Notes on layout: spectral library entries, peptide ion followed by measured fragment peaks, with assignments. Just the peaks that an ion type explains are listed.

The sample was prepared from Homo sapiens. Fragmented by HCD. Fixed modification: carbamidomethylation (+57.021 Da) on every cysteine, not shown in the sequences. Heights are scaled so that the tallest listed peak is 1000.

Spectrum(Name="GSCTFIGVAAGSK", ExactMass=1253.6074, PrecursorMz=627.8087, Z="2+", peak_list=[(589.33, 1000, "y7"), (702.41, 662, "y8"), (433.24, 455, "y5"), (849.48, 455, "y9"), (133.04, 445, "immonium C(cam)"), (362.20, 350, "y4"), (950.53, 305, "y10"), (291.17, 284, "y3"), (287.08, 268, "b3-H2O"), (129.10, 239, "y1-H2O"), (120.08, 238, "immonium F"), (147.11, 192, "y1"), (532.31, 142, "y6"), (234.14, 114, "y2"), (145.06, 107, "b2"), (391.14, 92, "internal CTF-H2O"), (228.13, 87, "internal GVA"), (130.09, 84, "y1-NH3"), (117.07, 82, "a2"), (535.20, 82, "b5-H2O"), (234.09, 77, "internal CT-CO"), (244.07, 75, "internal CT-H2O"), (127.05, 71, "b2-H2O"), (409.15, 70, "internal CTF"), (249.12, 66, "internal TF"), (262.08, 64, "internal CT"), (299.17, 61, "internal GVAA"), (415.23, 60, "y5-H2O"), (571.32, 57, "y7-H2O"), (388.13, 53, "b4-H2O"), (305.09, 50, "b3"), (287.13, 43, "internal AAGS"), (318.18, 43, "internal FIG")])
Assignment confidence: 99%

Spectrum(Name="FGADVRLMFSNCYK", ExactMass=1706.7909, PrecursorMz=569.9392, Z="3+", peak_list=[(120.08, 1000, "immonium F"), (136.08, 216, "immonium Y"), (129.10, 113, "y1-H2O"), (147.11, 105, "y1"), (130.09, 79, "y1-NH3"), (205.10, 78, "b2"), (659.33, 68, "y10^2"), (310.18, 62, "y2"), (177.10, 59, "a2"), (133.04, 51, "immonium C(cam)"), (780.87, 39, "y13^2"), (890.46, 30, "b8"), (101.07, 28, "internal GA-CO"), (470.21, 24, "y3"), (129.07, 22, "internal GA"), (818.35, 17, "y6"), (244.09, 16, "internal GAD"), (1062.47, 15, "y8"), (202.08, 15, "internal SN"), (671.28, 15, "y5")])
Assignment confidence: 99%

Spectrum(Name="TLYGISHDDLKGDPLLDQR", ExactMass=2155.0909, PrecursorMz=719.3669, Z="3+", peak_list=[(187.14, 1000, "a2"), (741.42, 708, "y6"), (303.18, 603, "y2"), (215.14, 295, "b2"), (913.47, 173, "y8"), (175.12, 145, "y1"), (197.13, 117, "b2-H2O"), (804.90, 113, "y14^2"), (971.49, 105, "y17^2"), (991.50, 104, "b18^2"), (201.12, 103, "internal IS"), (889.95, 89, "y16^2"), (1041.56, 57, "y9"), (761.38, 55, "y13^2"), (455.15, 41, "internal SHDD"), (531.29, 33, "y4"), (171.11, 33, "internal GI"), (286.15, 32, "y2-NH3")])
Assignment confidence: 99%